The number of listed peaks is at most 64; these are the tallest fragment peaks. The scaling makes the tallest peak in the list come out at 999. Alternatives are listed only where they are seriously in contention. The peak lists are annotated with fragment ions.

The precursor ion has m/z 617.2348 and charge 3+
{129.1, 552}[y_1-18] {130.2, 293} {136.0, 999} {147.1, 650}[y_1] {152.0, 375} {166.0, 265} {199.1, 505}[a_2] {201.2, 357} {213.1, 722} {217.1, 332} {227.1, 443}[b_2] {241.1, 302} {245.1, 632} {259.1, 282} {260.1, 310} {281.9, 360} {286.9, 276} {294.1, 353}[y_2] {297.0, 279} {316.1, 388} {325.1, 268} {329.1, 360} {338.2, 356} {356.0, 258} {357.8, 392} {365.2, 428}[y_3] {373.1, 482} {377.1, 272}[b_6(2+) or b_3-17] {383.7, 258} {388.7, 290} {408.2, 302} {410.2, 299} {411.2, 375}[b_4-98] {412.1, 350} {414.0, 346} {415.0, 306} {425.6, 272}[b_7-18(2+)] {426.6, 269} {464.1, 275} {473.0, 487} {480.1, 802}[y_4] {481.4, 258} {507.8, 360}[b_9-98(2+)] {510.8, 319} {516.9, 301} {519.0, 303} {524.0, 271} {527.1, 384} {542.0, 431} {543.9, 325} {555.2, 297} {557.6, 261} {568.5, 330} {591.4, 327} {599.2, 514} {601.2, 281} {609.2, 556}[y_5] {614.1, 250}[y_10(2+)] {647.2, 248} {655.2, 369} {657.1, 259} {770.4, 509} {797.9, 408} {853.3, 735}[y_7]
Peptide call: ILS[+79.9663]DDEDEDEEDAFK (prob. 99%)
Mods: phosphorylation on S3
Molecular formula: C73H109N16O38P
Precursor error: -0.0 ppm
Matched intensity: 27%
Backbone bonds with an ion: 8 of 14
Organism: Mus musculus
Observed mass: 1848.683 Da

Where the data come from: Organism: Mus musculus. Recorded for this sample: material: endothelial cells; extract: phosphopeptide enrichment, TiO2. What were the spectra measured on? Orbitrap Fusion Lumos. Low-resolution MS/MS; allow 0.5 m/z on fragment masses.